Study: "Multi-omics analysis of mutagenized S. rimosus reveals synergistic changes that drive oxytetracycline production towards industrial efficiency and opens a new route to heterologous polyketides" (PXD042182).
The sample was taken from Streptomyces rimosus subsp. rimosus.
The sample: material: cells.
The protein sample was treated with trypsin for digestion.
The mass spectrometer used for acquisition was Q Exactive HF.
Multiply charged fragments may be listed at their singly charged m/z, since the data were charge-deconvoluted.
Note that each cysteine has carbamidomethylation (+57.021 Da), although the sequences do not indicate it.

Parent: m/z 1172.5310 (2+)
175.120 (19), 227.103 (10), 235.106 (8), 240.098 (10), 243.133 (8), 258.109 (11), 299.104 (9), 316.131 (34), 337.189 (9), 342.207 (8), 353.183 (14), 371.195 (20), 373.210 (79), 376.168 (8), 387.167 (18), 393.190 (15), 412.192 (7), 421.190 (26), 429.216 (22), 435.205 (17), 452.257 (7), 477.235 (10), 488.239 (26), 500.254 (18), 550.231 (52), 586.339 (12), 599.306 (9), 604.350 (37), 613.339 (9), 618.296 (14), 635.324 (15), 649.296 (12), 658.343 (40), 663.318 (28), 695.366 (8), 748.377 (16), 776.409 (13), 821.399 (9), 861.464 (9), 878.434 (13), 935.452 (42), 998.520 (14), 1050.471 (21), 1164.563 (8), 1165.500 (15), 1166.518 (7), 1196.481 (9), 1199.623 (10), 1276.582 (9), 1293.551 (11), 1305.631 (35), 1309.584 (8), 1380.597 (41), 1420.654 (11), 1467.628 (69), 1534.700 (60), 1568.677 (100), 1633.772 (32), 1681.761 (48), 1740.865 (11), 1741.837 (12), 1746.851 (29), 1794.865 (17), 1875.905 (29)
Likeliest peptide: YAWELLTSSQDDGGYGLDPEK, 99%
Modifications: none
Calculated monoisotopic mass: 2343.0543 Da
Error: -2.9 ppm
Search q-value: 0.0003
Protein: Alanine--tRNA ligase (alaS2, A0ABY3ZA84)
Protein's organism: Streptomyces rimosus
Neutral mass: 2343.047 Da
Order taken from the database: Y1-A2, G16-L17, P19-K21
Fragment ions:
- 373.21: y3
- 488.24: y4
- 658.34: y6
- 821.40: y7
- 878.43: y8
- 935.45: y9
- 1050.47: y10
- 1165.50: y11
- 1293.55: y12
- 1380.60: y13
- 1467.63: y14
- 1568.68: y15
- 1681.76: y16
- 1794.87: y17
- 235.11: b2
- 421.19: b3
- 550.23: b4
- 663.32: b5
- 776.41: b6
- 1276.58: b11-H2O
- 393.19: a3
- 635.32: a5
- 227.10: internal-PE
- 243.13: internal-EL
- 316.13: internal-WE
- 387.17: internal-AWE
- 429.22: internal-WEL
- 500.25: internal-AWEL